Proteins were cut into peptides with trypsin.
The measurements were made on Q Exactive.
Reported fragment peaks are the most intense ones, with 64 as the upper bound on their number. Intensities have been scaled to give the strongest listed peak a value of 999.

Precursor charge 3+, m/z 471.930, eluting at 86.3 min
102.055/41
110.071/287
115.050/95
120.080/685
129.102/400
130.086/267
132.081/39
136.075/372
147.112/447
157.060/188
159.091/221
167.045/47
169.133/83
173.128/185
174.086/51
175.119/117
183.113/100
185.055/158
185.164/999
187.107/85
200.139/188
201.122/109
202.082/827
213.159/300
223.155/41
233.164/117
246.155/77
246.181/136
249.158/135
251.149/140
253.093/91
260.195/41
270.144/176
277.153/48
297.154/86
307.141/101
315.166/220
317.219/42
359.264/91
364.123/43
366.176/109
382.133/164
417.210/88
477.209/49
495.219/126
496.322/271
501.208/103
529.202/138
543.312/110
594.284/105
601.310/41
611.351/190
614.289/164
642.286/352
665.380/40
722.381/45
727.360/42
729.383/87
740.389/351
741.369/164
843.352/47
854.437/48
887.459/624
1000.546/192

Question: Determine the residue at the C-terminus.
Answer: Lysine, symbol K.

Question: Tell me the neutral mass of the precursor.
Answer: 1412.768 Da; that is (m/z − 1.00728) times 3.

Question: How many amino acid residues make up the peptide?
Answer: A total of 12 residues.

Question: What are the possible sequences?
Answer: VLSNLFEDHLVK, 0.99

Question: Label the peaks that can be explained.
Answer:
m/z 102.06: imm(E)
m/z 110.07: imm(H)
m/z 120.08: imm(F)
m/z 129.10: y1-H2O
m/z 130.09: y1-NH3
m/z 147.11: y1
m/z 173.13: int(LS-CO)
m/z 174.09: int(SN-CO)
m/z 183.11: int(LS-H2O)
m/z 185.16: a2
m/z 201.12: int(LS)
m/z 202.08: int(SN)
m/z 213.16: b2
m/z 223.16: int(HL-CO)
m/z 246.18: y2
m/z 251.15: int(HL)
m/z 253.09: int(DH)
m/z 297.15: int(LSN-H2O)
m/z 315.17: int(LSN)
m/z 359.26: y3
m/z 364.12: int(EDH-H2O)
m/z 366.18: int(DHL)
m/z 382.13: int(EDH)
m/z 495.22: int(EDHL)
m/z 496.32: y4
m/z 529.20: int(FEDH)
m/z 601.31: y10++
m/z 611.35: y5
m/z 722.38: y6-H2O
m/z 740.39: y6
m/z 887.46: y7
m/z 1000.55: y8

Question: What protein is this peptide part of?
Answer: 5MP1/2-like HEAT domain-containing protein (MEDL_25034, A0A8S3RS40), residues 171 to 182.

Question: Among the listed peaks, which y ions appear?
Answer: y1, y2, y3, y4, y5, y6, y7, y8 and y10.

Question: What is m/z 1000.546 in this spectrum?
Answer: The signal at m/z 1000.546 corresponds to y8, namely the last 8 residues (LFEDHLVK), charge 1+.